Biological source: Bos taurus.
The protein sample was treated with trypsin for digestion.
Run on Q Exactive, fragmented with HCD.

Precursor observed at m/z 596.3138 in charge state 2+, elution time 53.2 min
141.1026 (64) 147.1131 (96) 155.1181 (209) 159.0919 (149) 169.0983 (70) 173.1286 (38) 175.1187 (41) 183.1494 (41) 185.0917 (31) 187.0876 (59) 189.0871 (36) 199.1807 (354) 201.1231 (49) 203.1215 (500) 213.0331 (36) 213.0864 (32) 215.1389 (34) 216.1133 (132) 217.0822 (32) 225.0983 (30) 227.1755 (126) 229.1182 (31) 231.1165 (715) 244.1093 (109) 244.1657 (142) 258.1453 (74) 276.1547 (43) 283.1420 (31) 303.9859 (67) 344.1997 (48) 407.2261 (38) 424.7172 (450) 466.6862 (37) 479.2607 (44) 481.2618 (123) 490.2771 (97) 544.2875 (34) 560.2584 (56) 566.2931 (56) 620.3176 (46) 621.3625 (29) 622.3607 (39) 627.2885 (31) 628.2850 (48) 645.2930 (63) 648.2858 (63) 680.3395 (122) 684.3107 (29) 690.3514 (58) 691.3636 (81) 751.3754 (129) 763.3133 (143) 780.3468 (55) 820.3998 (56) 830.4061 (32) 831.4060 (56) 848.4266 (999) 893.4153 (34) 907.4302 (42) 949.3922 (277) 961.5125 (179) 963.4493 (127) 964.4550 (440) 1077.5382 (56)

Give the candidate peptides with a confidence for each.
VMLPANSFQGK [0.98]

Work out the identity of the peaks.
y1+ at 147.1131, y4+ at 479.2607, y5+ at 566.2931, y6+ at 680.3395, y7+ at 751.3754, y8+ at 848.4266, y8++ at 424.7172, y9+ at 961.5125, y9++ at 481.2618, b2+ at 231.1165, b3+ at 344.1997, y8-NH3+ at 831.4060, a2+ at 203.1215, PA-CO internal at 141.1026, PA internal at 169.0983, PAN internal at 283.1420

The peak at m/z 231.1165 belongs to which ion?
m/z 231.1165 represents b2+, namely the first 2 residues (VM), charge 1+.

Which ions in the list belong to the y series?
y1, y4, y5, y6, y7, y8 and y9.

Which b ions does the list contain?
b2 and b3.